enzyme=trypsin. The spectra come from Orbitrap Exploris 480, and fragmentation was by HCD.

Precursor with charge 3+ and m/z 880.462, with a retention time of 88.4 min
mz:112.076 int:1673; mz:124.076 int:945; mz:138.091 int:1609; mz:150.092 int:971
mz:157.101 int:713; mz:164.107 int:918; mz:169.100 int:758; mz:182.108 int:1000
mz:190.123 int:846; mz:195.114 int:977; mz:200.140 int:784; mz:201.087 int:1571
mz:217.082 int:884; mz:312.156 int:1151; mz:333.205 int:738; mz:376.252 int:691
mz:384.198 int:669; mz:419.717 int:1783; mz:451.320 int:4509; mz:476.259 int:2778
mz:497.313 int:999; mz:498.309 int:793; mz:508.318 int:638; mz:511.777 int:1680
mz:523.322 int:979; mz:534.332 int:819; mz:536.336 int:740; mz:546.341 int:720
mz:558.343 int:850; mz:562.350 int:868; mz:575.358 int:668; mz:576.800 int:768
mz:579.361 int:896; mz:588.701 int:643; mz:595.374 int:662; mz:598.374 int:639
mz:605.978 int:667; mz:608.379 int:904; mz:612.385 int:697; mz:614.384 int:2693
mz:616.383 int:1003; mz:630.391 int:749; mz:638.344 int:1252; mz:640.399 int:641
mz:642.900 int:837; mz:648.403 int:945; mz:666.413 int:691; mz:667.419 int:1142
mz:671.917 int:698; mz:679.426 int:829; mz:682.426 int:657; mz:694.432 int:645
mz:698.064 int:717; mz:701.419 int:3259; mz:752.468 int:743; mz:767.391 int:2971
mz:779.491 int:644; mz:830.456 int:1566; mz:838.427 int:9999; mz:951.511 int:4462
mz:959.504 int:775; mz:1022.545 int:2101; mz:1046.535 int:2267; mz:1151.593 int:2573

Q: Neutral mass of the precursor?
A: M = (m/z − 1.00728) × 3 = 2638.364 Da.

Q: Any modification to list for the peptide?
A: Yes. Reportable: a TMTpro tag on the N-terminus and a TMTpro tag on K18.

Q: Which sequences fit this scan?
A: [TMTpro]-AFDEAIAELDTLSEESYK[TMTpro] (0.99)

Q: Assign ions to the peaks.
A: 838.43 b5, 451.32 y1, 951.51 b6, 701.42 y3, 767.39 b4, 614.38 y2, 1151.59 b8, 1046.54 y6, 1022.55 b7, 201.09 int. EA, 830.46 y4, 638.34 b3, 523.32 b2, 217.08 int. DT, 959.50 y5, 376.25 b1

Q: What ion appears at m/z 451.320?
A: You are looking at y1 at m/z 451.320, which corresponds to the last residue (K), charge 1+.